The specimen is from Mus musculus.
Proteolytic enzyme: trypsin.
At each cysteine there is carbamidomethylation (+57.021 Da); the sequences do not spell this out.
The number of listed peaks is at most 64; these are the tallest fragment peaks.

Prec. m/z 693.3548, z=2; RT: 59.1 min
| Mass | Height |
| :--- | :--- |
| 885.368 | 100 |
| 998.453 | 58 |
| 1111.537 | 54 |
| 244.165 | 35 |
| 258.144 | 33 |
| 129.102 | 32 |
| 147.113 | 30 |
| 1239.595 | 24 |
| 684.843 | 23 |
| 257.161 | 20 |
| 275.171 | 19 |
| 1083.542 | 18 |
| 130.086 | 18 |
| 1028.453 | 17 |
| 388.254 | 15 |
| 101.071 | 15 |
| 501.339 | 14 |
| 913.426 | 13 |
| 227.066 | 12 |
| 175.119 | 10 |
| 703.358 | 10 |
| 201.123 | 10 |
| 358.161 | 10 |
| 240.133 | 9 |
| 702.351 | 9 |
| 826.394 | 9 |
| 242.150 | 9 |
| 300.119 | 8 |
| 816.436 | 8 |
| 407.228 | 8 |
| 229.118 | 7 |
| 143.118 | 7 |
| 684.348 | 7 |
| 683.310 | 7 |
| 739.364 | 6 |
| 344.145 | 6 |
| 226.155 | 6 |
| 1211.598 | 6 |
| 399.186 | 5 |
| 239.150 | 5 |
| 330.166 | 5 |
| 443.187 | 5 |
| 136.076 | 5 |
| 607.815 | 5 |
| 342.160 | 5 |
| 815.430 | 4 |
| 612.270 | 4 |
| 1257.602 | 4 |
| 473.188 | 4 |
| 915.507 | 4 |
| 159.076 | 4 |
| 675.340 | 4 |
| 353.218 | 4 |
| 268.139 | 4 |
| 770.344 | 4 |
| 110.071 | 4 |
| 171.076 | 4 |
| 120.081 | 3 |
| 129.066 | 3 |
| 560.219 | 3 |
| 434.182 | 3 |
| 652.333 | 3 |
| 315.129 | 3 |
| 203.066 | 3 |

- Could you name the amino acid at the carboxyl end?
  Lysine, K.

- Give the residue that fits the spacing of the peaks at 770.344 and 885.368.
  Gap 115.024: aspartate (D), residue mass 115.027.

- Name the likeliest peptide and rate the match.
  [Gln->pyro-Glu]-QRENTASDILQK
Probability: 99%
Alternative assignments: none close

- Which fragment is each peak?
  * 101.071 = Q immonium
* 129.102 = y1-H2O
* 130.086 = y1-NH3
* 147.113 = y1
* 159.076 = internal-AS
* 201.123 = internal-DI-CO
* 203.066 = internal-SD
* 229.118 = internal-DI
* 242.150 = internal-LQ
* 257.161 = y2-H2O
* 258.144 = y2-NH3
* 268.139 = b2
* 275.171 = y2
* 342.160 = b6²⁺
* 388.254 = y3
* 434.182 = b8-H2O²⁺
* 443.187 = b8²⁺
* 501.339 = y4
* 612.270 = b5
* 683.310 = b6
* 684.348 = precursor-H2O²⁺
* 684.843 = precursor-NH3²⁺
* 770.344 = b7
* 885.368 = b8
* 998.453 = b9
* 1083.542 = a10
* 1111.537 = b10
* 1211.598 = a11
* 1239.595 = b11